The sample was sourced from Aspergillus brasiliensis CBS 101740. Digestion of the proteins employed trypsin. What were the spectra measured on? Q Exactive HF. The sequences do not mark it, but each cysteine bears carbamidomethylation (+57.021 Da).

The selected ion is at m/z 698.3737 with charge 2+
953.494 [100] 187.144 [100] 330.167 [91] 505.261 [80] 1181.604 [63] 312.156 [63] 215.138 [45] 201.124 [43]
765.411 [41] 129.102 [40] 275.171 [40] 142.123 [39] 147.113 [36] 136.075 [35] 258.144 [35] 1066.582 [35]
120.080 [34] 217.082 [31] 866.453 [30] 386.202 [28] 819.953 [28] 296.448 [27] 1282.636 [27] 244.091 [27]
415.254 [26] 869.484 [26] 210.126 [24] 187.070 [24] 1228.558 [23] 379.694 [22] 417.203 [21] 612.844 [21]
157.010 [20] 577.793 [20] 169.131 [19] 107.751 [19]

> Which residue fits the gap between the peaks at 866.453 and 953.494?
With a residue mass of 87.032, serine (S) matches the gap of 87.041.

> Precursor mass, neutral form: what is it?
Computed: 1394.733 Da. Method: (m/z − 1.00728) × 2.

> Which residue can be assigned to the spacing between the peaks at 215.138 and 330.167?
With a residue mass of 115.027, aspartate (D) matches the gap of 115.029.

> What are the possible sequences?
{"ITDLSTFITEQK": "99%"}

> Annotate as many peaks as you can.
mz,ion
147.113,y1
275.171,y2
505.261,y4
765.411,y6
866.453,y7
953.494,y8
1066.582,y9
1181.604,y10
1282.636,y11
215.138,b2
330.167,b3
129.102,y1-H2O
258.144,y2-NH3
386.202,y3-H2O
312.156,b3-H2O
187.144,a2
201.124,internal-LS
217.082,internal-TD
120.080,imm(F)

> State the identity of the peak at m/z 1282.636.
You are looking at y11 at m/z 1282.636, which corresponds to the last 11 residues (TDLSTFITEQK), charge 1+.

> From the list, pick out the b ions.
b2 and b3.